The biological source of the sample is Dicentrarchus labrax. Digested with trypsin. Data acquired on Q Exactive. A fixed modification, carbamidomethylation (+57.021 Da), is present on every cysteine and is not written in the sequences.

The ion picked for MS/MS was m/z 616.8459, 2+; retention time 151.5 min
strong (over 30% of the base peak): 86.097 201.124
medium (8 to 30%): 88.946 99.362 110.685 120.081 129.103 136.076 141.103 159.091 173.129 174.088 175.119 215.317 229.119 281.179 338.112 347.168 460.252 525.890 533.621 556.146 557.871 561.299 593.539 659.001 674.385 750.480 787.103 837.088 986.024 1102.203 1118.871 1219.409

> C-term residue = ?
Arginine (R).

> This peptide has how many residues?
The peptide has 12 residues.

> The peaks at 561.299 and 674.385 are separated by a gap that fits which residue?
It works out to 113.086, which fits leucine or isoleucine (L/I) (residue mass 113.084).

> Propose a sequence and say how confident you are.
SLTSGLLTIGDR, very high

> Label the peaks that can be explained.
imm(L/I) = 86.10, b2 = 201.12, y1 = 175.12, y3 = 347.17, y5 = 561.30, y4 = 460.25, a2 = 173.13, y6 = 674.39

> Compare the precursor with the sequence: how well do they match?
Expected m/z 616.8459; deviation 0.0 ppm.

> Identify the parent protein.
ATP-citrate synthase (aclyb, A0A8C4EIW4), residues 943 to 954 (not unique: other genes encoding it, 6).

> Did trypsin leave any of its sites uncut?
Zero missed sites.